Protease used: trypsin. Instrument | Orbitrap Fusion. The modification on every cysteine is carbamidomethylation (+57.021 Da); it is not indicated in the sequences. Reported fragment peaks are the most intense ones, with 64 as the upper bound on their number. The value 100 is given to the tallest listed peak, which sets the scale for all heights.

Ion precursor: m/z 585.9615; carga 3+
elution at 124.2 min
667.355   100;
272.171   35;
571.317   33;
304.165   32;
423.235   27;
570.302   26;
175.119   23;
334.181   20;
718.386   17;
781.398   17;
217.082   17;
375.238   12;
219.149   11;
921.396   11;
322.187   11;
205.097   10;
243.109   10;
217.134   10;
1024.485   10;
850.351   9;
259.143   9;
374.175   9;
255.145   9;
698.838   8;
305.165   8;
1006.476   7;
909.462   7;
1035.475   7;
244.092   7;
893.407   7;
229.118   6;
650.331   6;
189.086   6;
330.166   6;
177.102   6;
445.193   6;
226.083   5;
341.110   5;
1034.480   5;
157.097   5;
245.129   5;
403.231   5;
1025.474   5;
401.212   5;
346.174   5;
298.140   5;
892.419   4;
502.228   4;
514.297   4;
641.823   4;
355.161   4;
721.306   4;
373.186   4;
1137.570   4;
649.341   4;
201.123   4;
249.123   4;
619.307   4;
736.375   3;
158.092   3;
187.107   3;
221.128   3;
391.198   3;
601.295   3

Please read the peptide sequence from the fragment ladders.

A neutral mass of 1754.863 Da follows from the precursor at m/z 585.9615 with charge 3+.

Take water plus a proton (19.018) as the start and read the y series from the C-terminus:
y1 175.119: +156.101 = R
y2 322.187: +147.068 = F
y3 423.235: +101.048 = T
y4 570.302: +147.067 = F
y5 667.355: +97.053 = P
y6 781.398: +114.043 = N
y7 909.462: +128.064 = Q
y8 1024.485: +115.023 = D
y9 1137.570: +113.085 = L/I
Gap from the last y ion to MH+: 618.30 = a gap (residues unknown)

b series (read from the N-terminus; start 1.007, a proton):
b 157.097: +156.090 = possibly R, or G + V
b 304.165: +147.068 = F
b 403.231: +99.066 = V
b 619.307: +216.076 = possibly D + T, or E + S

Together the steps give <156.090>FV<216.076>LDQNPFTFR, with each open stretch written as its mass. L = Leu or Ile.

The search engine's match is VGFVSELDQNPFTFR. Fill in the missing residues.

VG accounts for the 156.090 gap (calc. 156.090).
SE accounts for the 216.076 gap (calc. 216.075).
The whole peptide comes to 1754.863 Da, against 1754.863 measured.

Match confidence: 0.99
Peak identities: [(157.097, "b2"), (158.092, "y1-NH3"), (175.119, "y1"), (177.102, "int(GF-CO)"), (187.107, "int(VS)"), (189.086, "int(SE-CO)"), (201.123, "int(LD-CO)"), (205.097, "int(GF)"), (217.082, "int(SE)"), (217.134, "int(PF-CO)"), (221.128, "int(FT-CO)"), (229.118, "int(LD)"), (243.109, "int(QN)"), (244.092, "int(DQ)"), (245.129, "int(PF)"), (249.123, "int(FT)"), (304.165, "b3"), (322.187, "y2"), (330.166, "int(SEL)"), (334.181, "y5++"), (346.174, "int(PFT)"), (375.238, "a4"), (391.198, "y6++"), (403.231, "b4"), (423.235, "y3"), (445.193, "int(SELD)"), (570.302, "y4"), (601.295, "b6-H2O"), (619.307, "b6"), (649.341, "y5-H2O"), (650.331, "y5-NH3"), (667.355, "y5"), (781.398, "y6"), (909.462, "y7"), (1006.476, "y8-H2O"), (1024.485, "y8"), (1137.570, "y9")]